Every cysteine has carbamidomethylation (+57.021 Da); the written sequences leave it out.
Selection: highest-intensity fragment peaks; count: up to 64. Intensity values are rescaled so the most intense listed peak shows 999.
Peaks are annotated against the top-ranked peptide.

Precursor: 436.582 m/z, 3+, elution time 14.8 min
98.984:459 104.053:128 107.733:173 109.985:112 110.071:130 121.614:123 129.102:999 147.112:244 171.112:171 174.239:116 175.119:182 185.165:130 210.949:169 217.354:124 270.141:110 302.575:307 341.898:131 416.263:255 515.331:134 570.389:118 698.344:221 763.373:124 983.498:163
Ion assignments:
mz,ion
147.112,y1
698.344,y6
983.498,y9
129.102,y1-H2O
110.071,immonium H
Rank 1: KVPTALADHVEK
Probability: 0.90
Modified residues: none
Formula: C58H98N16O18
Cleavages seen: 3 of 11
Observed mass: 1306.724 Da
Order not shown by the fragments: K1-P3, T4-L6, A7-E11

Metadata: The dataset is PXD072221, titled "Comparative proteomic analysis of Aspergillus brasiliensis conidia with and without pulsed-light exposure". Sample: Aspergillus brasiliensis CBS 101740. Sample details: strain: CBS 101740; material: conidia; treatment: untreated control; dose: 0 J/cm2. Proteins were subjected to digestion with trypsin. Instrument for these spectra: Q Exactive HF.